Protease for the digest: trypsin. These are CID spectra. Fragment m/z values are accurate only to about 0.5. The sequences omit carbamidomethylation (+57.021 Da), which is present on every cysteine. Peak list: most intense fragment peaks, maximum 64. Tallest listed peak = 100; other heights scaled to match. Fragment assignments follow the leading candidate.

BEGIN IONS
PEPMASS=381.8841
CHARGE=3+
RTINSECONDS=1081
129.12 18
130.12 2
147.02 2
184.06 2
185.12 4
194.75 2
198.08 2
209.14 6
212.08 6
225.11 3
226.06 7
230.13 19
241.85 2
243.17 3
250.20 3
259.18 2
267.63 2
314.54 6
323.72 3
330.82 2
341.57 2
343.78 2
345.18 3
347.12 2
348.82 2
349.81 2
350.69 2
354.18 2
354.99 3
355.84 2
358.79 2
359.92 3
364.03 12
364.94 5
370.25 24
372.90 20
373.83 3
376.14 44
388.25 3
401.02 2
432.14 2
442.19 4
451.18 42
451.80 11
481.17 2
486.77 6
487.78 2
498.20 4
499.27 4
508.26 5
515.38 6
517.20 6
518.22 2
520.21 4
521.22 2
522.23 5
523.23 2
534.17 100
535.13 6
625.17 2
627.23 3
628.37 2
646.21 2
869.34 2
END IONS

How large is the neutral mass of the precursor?
With 1.00728 as the proton mass, (m/z − 1.00728) × 3 = 1142.630 Da.

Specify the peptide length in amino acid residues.
The peptide has 10 residues.

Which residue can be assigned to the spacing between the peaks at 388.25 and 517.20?
The match is glutamate (E): gap 128.95, residue mass 129.04.

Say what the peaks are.
147.02 y1 +K; 388.25 y3 +LK; 517.20 y4 +E; 323.72 y5^2+ +E; 451.18 y8^2+ +PSA; 515.38 y9^2+ +K; 243.17 b2 +NK; 498.20 b5 +PSA; 627.23 b6 +E; 129.12 y1-H2O; 225.11 b2-H2O; 370.25 y3-H2O or b7-NH3^2+; 376.14 p-H2O^3+; 518.22 y4 isotope; 628.37 b6 isotope

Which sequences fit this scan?
NKPSAEELKK
Estimated confidence: 99%
Close rivals: none

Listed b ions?
b2, b5 and b6.

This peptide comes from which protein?
Peptide methionine sulfoxide reductase MsrB (msrB, P0A748), residues 3 to 12.